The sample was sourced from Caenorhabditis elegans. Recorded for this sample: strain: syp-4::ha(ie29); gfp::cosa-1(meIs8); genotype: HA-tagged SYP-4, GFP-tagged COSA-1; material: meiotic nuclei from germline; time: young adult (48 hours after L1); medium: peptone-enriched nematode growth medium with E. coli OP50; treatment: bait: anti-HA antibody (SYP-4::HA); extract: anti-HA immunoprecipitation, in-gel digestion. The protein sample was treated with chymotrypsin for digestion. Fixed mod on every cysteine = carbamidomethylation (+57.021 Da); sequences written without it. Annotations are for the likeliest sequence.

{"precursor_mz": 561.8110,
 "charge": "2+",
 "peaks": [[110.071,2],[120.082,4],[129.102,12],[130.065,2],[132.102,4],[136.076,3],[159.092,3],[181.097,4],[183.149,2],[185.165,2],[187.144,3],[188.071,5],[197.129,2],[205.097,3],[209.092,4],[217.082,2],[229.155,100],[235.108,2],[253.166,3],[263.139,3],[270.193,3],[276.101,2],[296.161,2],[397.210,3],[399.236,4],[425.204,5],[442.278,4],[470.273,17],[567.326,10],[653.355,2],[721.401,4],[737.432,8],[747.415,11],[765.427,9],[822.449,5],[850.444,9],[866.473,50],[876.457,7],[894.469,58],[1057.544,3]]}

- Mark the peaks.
  m/z 132.102: y1 +L
m/z 229.155: y2 +P
m/z 653.355: y6
m/z 270.193: b2 +IR
m/z 399.236: b3 +E
m/z 470.273: b4 +A
m/z 567.326: b5 +P
m/z 765.427: b7 +PT
m/z 894.469: b8 +E
m/z 253.166: b2-NH3
m/z 747.415: b7-H2O
m/z 876.457: b8-H2O
m/z 442.278: a4
m/z 737.432: a7
m/z 866.473: a8
m/z 296.161: internal-PPT
m/z 425.204: internal-PPTE

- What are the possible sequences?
  IREAPPTEPL, probability 99%

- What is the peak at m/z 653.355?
  At m/z 653.355 the ion is y6, which denotes the last 6 residues (PPTEPL), charge 1+.